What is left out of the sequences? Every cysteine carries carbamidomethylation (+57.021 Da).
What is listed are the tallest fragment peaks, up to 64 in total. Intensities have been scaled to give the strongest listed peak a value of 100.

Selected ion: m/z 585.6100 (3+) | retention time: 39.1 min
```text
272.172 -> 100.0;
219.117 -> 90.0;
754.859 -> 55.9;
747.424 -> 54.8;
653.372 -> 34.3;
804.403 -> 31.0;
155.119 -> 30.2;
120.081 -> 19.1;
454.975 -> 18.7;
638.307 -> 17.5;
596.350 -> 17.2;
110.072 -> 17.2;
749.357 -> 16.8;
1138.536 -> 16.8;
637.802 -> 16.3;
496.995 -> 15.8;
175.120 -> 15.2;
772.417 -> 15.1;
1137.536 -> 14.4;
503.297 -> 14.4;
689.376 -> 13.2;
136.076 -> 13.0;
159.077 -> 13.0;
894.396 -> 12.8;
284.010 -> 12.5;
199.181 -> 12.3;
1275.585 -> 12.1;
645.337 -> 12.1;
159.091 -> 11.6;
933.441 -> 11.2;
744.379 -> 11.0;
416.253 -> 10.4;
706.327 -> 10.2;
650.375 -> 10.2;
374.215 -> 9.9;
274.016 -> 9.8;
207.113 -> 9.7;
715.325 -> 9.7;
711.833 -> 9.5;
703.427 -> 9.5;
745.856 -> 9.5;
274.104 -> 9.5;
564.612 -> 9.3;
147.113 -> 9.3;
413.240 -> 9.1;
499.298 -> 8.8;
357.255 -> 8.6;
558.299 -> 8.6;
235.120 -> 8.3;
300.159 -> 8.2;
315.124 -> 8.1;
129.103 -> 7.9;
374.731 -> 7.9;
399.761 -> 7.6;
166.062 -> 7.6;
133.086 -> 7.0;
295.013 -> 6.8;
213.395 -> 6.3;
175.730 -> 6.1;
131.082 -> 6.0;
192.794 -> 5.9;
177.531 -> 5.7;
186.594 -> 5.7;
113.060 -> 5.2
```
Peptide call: M(ox)VPHHGFEDWSQIR (prob. 0.99)
Elemental formula: C78H111N23O22S
Explained intensity: 36%
Organism: Homo sapiens
Neutral mass: 1753.808 Da
Explained peaks:
```text
272.172 -> 100.0 = none;
219.117 -> 90.0 = a2;
754.859 -> 55.9 = y12++;
747.424 -> 54.8 = none;
653.372 -> 34.3 = none;
804.403 -> 31.0 = y6;
155.119 -> 30.2 = none;
120.081 -> 19.1 = imm F;
454.975 -> 18.7 = none;
638.307 -> 17.5 = y10++ isotope;
596.350 -> 17.2 = none;
110.072 -> 17.2 = imm H;
749.357 -> 16.8 = none;
1138.536 -> 16.8 = y9 isotope;
637.802 -> 16.3 = y10++;
496.995 -> 15.8 = none;
175.120 -> 15.2 = y1;
772.417 -> 15.1 = none;
1137.536 -> 14.4 = y9;
503.297 -> 14.4 = y4;
689.376 -> 13.2 = y5;
136.076 -> 13.0 = none;
159.077 -> 13.0 = none;
894.396 -> 12.8 = none;
284.010 -> 12.5 = none;
199.181 -> 12.3 = none;
1275.585 -> 12.1 = none;
645.337 -> 12.1 = none;
159.091 -> 11.6 = imm W;
933.441 -> 11.2 = y7;
744.379 -> 11.0 = none;
416.253 -> 10.4 = none;
706.327 -> 10.2 = y11++;
650.375 -> 10.2 = none;
374.215 -> 9.9 = none;
274.016 -> 9.8 = none;
207.113 -> 9.7 = none;
715.325 -> 9.7 = none;
711.833 -> 9.5 = none;
703.427 -> 9.5 = none;
745.856 -> 9.5 = y12-H2O++;
274.104 -> 9.5 = none;
564.612 -> 9.3 = none;
147.113 -> 9.3 = none;
413.240 -> 9.1 = none;
499.298 -> 8.8 = none;
357.255 -> 8.6 = none;
558.299 -> 8.6 = none;
235.120 -> 8.3 = none;
300.159 -> 8.2 = none;
315.124 -> 8.1 = none;
129.103 -> 7.9 = none;
374.731 -> 7.9 = none;
399.761 -> 7.6 = none;
166.062 -> 7.6 = none;
133.086 -> 7.0 = none;
295.013 -> 6.8 = none;
213.395 -> 6.3 = none;
175.730 -> 6.1 = none;
131.082 -> 6.0 = none;
192.794 -> 5.9 = none;
177.531 -> 5.7 = none;
186.594 -> 5.7 = none;
113.060 -> 5.2 = none
```

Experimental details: The specimen is from Homo sapiens. The method of fragmentation was HCD.